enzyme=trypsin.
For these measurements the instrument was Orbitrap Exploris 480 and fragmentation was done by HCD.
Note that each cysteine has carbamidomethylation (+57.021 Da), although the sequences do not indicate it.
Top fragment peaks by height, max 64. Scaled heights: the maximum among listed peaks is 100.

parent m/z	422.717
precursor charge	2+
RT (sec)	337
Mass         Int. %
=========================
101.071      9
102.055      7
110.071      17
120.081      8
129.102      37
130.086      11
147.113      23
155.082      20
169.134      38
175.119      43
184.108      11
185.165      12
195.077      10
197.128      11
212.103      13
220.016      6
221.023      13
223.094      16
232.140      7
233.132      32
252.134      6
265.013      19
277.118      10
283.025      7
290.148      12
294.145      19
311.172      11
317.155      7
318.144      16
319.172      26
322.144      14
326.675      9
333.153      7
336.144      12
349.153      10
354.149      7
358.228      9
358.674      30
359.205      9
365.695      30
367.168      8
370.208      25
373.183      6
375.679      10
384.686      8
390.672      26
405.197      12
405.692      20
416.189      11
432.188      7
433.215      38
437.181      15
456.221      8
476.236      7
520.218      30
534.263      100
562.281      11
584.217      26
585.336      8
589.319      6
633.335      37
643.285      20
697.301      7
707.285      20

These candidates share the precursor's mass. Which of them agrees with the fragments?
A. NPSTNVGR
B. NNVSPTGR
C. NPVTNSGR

Chosen: C (NPVTNSGR). Matched b and y ions by option: 5 for A, 3 for B and 9 for C.

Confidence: firm
Peak labels: {"175.119": "y1", "184.108": "a2", "195.077": "b2-NH3", "212.103": "b2", "232.140": "y2", "294.145": "b3-NH3", "311.172": "b3", "319.172": "y3", "365.695": "y7++", "416.189": "y4-NH3", "433.215": "y4", "534.263": "y5", "633.335": "y6"}